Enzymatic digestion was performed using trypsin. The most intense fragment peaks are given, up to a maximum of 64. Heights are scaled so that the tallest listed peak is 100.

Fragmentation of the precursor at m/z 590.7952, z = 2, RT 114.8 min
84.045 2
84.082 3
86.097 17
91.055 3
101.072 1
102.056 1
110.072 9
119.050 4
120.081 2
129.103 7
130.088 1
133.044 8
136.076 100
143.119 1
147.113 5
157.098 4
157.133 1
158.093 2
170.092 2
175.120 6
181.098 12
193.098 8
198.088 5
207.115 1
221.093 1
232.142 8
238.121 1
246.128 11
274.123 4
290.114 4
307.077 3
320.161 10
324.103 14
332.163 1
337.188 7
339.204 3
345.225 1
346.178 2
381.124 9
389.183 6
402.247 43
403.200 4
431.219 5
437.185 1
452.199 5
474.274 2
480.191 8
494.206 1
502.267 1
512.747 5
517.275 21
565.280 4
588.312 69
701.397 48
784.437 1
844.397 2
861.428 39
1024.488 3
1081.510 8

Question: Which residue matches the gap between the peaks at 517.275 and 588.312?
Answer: The spacing comes out at 71.037. That corresponds to alanine (A), residue mass 71.037.

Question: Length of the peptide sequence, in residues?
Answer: It contains 11 residues.

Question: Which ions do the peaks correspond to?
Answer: y1 (175.120) | y2 (232.142) | y3 (345.225) | y4 (402.247) | y5 (517.275) | y6 (588.312) | y7 (701.397) | y8 (861.428) | y8^2 (431.219) | y9 (1024.488) | y9^2 (512.747) | y10 (1081.510) | b2 (157.098) | b3 (320.161) | b4 (480.191) | y1-NH3 (158.093) | y8-NH3 (844.397) | a2 (129.103) | a4 (452.199) | int. GY-CO (193.098) | int. GY (221.093) | int. C[Carbamidomethyl]I-CO (246.128) | int. C[Carbamidomethyl]I (274.123) | int. YC[Carbamidomethyl] (324.103) | int. GYC[Carbamidomethyl] (381.124) | int. YC[Carbamidomethyl]I (437.185) | int. GYC[Carbamidomethyl]I (494.206) | immonium L/I (86.097) | immonium C(cam) (133.044) | immonium Y (136.076)

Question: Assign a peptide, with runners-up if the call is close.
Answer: VGYC[Carbamidomethyl]IADGLGR 0.99

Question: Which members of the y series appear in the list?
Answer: y1, y2, y3, y4, y5, y6, y7, y8, y9 and y10.

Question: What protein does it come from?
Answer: 2-nitropropane dioxygenase (C2842_03950, A0A0B2E3F3, Helicobacter pylori), residues 317 to 327; it is shared, with other genes numbering 15.